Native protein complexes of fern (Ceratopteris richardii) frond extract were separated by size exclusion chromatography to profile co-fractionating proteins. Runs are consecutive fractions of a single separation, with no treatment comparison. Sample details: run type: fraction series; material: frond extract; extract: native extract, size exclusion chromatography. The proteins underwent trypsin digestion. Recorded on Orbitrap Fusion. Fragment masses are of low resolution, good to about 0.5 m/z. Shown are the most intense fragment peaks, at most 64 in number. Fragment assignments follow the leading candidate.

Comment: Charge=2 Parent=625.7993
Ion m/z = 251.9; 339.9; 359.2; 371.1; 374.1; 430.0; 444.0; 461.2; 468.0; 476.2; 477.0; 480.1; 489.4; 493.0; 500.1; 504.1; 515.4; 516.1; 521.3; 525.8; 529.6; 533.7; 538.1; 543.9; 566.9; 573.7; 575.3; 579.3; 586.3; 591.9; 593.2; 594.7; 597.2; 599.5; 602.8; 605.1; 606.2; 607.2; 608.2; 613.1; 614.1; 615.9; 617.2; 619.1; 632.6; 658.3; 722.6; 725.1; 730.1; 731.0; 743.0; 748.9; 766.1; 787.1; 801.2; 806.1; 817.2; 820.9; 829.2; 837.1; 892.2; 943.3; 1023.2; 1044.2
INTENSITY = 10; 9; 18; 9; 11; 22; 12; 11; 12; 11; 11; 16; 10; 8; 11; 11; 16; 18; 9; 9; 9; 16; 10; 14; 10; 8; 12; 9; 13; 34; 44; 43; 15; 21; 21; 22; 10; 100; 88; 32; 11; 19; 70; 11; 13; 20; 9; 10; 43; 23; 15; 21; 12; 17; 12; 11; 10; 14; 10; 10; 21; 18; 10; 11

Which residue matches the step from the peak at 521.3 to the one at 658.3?
The distance between the peaks is 137.0, which fits the residue mass of histidine (H), 137.1.

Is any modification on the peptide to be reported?
No, none.

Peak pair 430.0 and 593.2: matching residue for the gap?
Subtraction gives 163.2, which matches the residue mass of tyrosine (Y) (163.1).

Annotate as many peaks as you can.
359.2 is y3 +PSR, 430.0 is y4 +A, 593.2 is y5 +Y, 730.1 is y6 +H, 829.2 is y7 +V, 943.3 is y8 +N, 597.2 is y10²⁺ +YS, 521.3 is b5, 658.3 is b6 +H, 892.2 is b8 +YA, 504.1 is b5-NH3, 731.0 is y6 13C

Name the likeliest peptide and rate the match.
GYSNVHYAPSR [0.99]

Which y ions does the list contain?
y3, y4, y5, y6, y7, y8 and y10.